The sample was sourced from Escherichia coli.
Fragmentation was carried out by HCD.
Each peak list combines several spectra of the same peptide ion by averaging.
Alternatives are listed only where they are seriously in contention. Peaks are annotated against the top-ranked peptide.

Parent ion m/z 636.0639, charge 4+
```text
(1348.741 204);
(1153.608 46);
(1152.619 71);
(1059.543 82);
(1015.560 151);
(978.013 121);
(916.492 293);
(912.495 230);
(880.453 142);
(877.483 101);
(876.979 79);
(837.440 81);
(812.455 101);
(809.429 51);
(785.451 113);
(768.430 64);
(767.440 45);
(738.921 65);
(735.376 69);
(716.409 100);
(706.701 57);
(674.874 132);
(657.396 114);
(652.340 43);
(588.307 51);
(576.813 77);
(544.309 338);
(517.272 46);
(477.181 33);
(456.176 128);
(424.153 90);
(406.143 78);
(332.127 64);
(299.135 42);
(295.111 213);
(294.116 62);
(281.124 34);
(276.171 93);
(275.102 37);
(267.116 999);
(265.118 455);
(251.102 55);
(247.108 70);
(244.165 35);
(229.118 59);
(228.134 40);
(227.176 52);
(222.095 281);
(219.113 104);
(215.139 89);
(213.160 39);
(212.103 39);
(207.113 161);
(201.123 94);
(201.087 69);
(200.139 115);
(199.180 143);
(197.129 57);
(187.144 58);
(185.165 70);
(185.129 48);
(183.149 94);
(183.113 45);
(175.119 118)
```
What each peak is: 267.116 [a2] | 544.309 [y5] | 916.492 [y8] | 912.495 [y16 2+] | 295.111 [b2] | 1348.741 [y12] | 1015.560 [y9] | 674.874 [y12 2+] | 456.176 [int. YEY] | 978.013 [y17 2+] | 657.396 [y6] | 785.451 [y7] | 812.455 [y14 2+] | 877.483 [y15 2+ 13C] | 276.171 [int. FK] | 424.153 [b3] | 1059.543 [y18 2+] | 876.979 [y15 2+] | 406.143 [b3-H2O] | 576.813 [y10 2+] | 1152.619 [y10] | 201.087 [int. AE] | 738.921 [y13 2+] | 332.127 [int. MAE] | 768.430 [y7-NH3] | 197.129 [int. PV] | 706.701 [y18 3+] | 1153.608 [y10 13C] | 767.440 [y7-H2O] | 652.340 [y17 3+] | 299.135 [int. PNS] | 212.103 [int. PN] | 281.124 [int. PNS-H2O]
Assignment: MYEYMAEFKPVHVMQLPNSVK, probability 0.99
Chemical formula: C116H177N27O31S3 | Monoisotopic mass: 2540.2266 Da | Explained intensity: 60% | Cleavages seen: 14 of 20 | Protein match: Putative dehydratase subunit YjiM (yjiM, P39384) | Residues: 114-134 | Species: Escherichia coli